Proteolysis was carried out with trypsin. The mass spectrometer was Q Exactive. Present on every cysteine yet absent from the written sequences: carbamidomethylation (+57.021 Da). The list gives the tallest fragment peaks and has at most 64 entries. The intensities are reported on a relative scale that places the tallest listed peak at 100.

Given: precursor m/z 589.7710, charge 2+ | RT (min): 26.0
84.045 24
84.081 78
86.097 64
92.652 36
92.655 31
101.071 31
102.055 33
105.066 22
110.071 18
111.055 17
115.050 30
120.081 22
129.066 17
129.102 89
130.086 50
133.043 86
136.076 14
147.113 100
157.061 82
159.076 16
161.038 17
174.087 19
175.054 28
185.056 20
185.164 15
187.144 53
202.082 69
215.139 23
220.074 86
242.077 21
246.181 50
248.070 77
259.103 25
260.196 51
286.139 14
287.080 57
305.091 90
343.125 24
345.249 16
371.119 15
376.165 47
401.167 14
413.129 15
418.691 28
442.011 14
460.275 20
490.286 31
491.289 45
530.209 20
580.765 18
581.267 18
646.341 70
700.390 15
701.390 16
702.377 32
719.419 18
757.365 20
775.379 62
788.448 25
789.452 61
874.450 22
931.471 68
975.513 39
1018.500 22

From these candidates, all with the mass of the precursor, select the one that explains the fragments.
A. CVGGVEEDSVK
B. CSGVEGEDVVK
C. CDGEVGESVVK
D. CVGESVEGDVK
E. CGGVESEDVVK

The answer is B. In terms of matched b and y ions, the counts are 3 for A, 11 for B, 4 for C, 4 for D and 5 for E.

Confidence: 99%
Peak labels:
y_1 147.113
y_2 246.181
y_3 345.249
y_4 460.275
y_6 646.341
y_7 775.379
y_8 874.450
y_9 931.471
y_10 1018.500
b_2 248.070
b_3 305.091
y_1-H2O 129.102
y_1-NH3 130.086
y_7-H2O 757.365
b_3-H2O 287.080
a_1 133.043
a_2 220.074
p-H2O(2+) 580.765
GVE internal 286.139
GEDV internal 401.167
imm(E-H2O) 84.045
imm(K-NH3) 84.081
imm(E) 102.055
p-H2O(2+) M+1 581.267